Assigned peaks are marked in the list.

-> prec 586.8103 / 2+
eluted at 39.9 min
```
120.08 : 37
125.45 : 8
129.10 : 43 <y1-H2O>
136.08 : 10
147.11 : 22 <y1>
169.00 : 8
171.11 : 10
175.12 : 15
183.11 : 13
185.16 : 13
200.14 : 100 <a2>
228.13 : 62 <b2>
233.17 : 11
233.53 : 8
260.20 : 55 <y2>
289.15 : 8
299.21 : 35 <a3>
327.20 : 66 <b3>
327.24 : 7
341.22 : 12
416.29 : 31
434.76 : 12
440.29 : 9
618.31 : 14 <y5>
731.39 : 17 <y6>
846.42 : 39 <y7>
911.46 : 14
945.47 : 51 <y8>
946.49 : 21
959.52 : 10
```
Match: NLVDLDENLK
Match confidence: 99%
Elemental formula: C50H85N13O19; Theoretical neutral mass: 1171.6085 Da; Explained intensity: 66%; Protein: Probable prefoldin subunit 1 (pfd-1, Q17827); Location: 47-56; Order not fixed by the main ion series: N1-L2, D6-N8

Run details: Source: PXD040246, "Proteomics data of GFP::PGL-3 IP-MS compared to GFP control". The sample was taken from Caenorhabditis elegans. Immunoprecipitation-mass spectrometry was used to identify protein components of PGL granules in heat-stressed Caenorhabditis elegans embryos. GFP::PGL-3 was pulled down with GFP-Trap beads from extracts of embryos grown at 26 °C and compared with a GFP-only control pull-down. Experimental condition: material: embryos; treatment: heat stress (26 °C); extract: GFP-Trap immunoprecipitation. Protein digestion was performed with trypsin. Setup: Orbitrap Exploris 480, HCD.